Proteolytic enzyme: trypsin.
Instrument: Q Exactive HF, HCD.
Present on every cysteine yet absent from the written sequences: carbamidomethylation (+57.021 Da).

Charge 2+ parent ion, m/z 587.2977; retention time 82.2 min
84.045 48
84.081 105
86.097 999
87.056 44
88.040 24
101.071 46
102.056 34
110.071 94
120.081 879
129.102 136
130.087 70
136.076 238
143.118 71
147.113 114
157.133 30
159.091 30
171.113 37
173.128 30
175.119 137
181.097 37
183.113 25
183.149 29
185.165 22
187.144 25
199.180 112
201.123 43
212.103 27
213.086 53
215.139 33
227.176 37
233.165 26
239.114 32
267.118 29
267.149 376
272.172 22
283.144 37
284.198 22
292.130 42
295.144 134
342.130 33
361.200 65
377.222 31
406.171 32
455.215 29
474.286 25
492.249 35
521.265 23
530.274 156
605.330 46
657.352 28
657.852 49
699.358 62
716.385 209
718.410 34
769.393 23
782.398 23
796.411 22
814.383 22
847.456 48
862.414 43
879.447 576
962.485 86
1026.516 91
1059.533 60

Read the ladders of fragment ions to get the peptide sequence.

Since the precursor at m/z 587.2977 has charge 2+, its neutral mass is 1172.581 Da.

Starting from water plus a proton (19.018), the y series reads from the C-terminus:
y1 175.119: +156.101 = R
y2 361.200: +186.081 = W
y3 474.286: +113.086 = L/I
y5 716.385: +242.099 = tentatively N + Q, order unknown
y6 879.447: +163.062 = Y
y7 1026.516: +147.069 = F
Subtract the last y ion from the whole peptide (MH+): 147.07 = F

These singly charged ions give only part of the sequence: FFY(242.099 Da)LWR. Leu and Ile weigh the same, so both are written L.

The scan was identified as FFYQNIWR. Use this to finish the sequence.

242.099 = QN (calculated 242.102)
Total: 1172.577 Da calculated, 1172.581 Da from the precursor.

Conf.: 99%
Labelled peaks: 175.12 y1, 361.20 y2, 474.29 y3, 716.39 y5, 879.45 y6, 1026.52 y7, 295.14 b2, 699.36 y5-17, 862.41 y6-17, 267.15 a2, 292.13 YQ internal, 406.17 YQN internal, 84.05 imm Q-17, 86.10 imm L/I, 87.06 imm N, 101.07 imm Q, 120.08 imm F, 136.08 imm Y, 159.09 imm W